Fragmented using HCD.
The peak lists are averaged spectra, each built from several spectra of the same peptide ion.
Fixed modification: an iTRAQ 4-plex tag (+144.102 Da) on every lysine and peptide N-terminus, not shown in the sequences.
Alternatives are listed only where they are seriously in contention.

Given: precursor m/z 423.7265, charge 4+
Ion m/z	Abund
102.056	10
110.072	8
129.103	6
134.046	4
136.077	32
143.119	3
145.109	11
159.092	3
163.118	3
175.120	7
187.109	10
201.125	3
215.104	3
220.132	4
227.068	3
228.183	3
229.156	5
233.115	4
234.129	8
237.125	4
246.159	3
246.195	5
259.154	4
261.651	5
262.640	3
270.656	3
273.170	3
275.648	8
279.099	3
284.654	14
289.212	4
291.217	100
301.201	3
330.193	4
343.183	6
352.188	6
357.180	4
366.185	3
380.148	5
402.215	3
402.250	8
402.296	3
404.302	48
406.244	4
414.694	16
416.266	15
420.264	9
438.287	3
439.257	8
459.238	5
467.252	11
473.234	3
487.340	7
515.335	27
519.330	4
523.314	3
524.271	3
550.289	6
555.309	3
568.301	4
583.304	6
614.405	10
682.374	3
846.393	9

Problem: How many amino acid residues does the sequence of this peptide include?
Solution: A total of 12 residues.

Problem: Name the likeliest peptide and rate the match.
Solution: NAHTYDVEDVLK
Match confidence: confident, 99%
Competing matches: none

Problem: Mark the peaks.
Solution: y1 291.22, y2 404.30, b1 259.15, b2 330.19, b3 467.25, b3 2+ 234.13, b4 568.30, b4 2+ 284.65, b5 2+ 366.19, b6 846.39, b7 2+ 473.23, b4-H2O 550.29, b4-H2O 2+ 275.65, b5-H2O 2+ 357.18, b6-H2O 2+ 414.69, a3 439.26, internal-DV-CO 187.11, internal-DV 215.10, internal-YD 279.10, internal-TYD 380.15, imm. E 102.06, imm. H 110.07, imm. Y 136.08, intact tag 145.11